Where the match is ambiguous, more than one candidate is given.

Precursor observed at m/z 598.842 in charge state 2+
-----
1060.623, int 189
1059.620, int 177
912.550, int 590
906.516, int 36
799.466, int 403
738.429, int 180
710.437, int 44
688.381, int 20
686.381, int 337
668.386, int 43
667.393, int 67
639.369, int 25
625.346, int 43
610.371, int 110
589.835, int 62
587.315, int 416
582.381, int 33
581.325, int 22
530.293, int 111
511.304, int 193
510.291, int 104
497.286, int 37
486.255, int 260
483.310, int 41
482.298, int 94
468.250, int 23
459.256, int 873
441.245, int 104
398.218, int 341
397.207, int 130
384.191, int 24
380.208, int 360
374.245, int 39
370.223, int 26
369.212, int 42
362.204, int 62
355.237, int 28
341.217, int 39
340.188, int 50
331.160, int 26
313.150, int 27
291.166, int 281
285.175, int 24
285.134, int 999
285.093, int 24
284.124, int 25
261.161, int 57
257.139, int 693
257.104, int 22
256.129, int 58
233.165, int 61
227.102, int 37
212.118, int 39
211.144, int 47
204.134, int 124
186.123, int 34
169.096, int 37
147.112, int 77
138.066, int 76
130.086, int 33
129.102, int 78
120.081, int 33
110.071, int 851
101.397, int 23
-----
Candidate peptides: {"HFILVGAPASGK": "confident"}
Modified residues: none
Molecular formula: C56H89N15O14
Intensity explained: 86%
Bond coverage: 11 of 11
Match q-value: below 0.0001
Neutral mass: 1195.669 Da
Stretches of unproven order: none
Marked peaks: 285.134 is b2, 459.256 is y5, 110.071 is H immonium, 257.139 is a2, 912.550 is y10, 587.315 is y7, 799.466 is y9, 380.208 is b3-H2O, 398.218 is b3, 686.381 is y8, 291.166 is y3, 511.304 is b4, 1060.623 is y11 iso1, 738.429 is b7, 1059.620 is y11, 204.134 is y2, 530.293 is y6, 610.371 is b5, 441.245 is y5-H2O, 129.102 is y1-H2O, 147.112 is y1, 667.393 is b6, 362.204 is y4, 589.835 is prec-H2O^2+, 233.165 is int. FI-CO, 256.129 is int. PAS, 261.161 is int. FI, 710.437 is a7, 483.310 is a4, 374.245 is int. FIL, 341.217 is int. LVGA, 169.096 is int. AP, 906.516 is b9, 186.123 is y2-H2O, 130.086 is y1-NH3, 120.081 is F immonium, 313.150 is int. PASG, 370.223 is a3

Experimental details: Taxon: Akkermansia muciniphila ATCC BAA-835. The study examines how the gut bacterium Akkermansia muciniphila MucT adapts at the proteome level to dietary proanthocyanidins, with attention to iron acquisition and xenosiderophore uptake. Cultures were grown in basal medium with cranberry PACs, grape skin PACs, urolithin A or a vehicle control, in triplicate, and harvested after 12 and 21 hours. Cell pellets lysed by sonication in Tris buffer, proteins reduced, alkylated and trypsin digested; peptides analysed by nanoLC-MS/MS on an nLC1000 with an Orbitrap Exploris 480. Experimental condition: strain: MucT (ATCC BAA-835); material: cells; medium: basal medium; treatment: vehicle control; time: 21 h. The digest was prepared with trypsin. For these measurements the instrument was Orbitrap Exploris 480 and fragmentation was done by HCD.